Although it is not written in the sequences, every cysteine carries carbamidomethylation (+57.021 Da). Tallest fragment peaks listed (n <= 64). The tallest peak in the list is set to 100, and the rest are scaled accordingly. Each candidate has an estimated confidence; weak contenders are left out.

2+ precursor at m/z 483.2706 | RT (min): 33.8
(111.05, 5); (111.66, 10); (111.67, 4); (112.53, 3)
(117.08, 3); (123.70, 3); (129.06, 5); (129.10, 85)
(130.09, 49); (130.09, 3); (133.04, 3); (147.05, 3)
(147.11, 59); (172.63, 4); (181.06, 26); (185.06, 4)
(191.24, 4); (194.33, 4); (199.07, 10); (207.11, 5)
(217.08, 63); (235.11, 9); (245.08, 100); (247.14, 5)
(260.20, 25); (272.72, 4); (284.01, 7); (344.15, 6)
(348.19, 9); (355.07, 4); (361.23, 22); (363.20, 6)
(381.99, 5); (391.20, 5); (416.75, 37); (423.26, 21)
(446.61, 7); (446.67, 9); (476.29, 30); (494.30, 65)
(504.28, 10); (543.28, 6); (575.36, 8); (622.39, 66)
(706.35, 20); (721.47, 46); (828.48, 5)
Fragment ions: 147.11 y1+, 260.20 y2+, 423.26 y3+, 494.30 y4+, 622.39 y5+, 721.47 y6+, 361.23 y6++, 245.08 b2+, 344.15 b3+, 543.28 b5+, 706.35 b6+, 129.10 y1-H2O+, 130.09 y1-NH3+, 476.29 y4-H2O+, 416.75 y7-H2O++, 217.08 a2+, 207.11 int(AY-CO), 235.11 int(AY), 348.19 int(AYL), 363.20 int(KAY)
Putative peptide: DEVKAYLK (secure)
Modified residues: none; Calculated monoisotopic mass: 964.5229 Da; Mass error: +3.8 ppm; Matched intensity: 82%; Cleavages seen: 6 of 7; Source protein: Peptidyl-prolyl cis-trans isomerase FKBP14 (FKBP14, Q9NWM8); Neutral mass: 964.527 Da

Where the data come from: The sample derives from Homo sapiens. Proteolysis: trypsin. Fragmentation technique: HCD.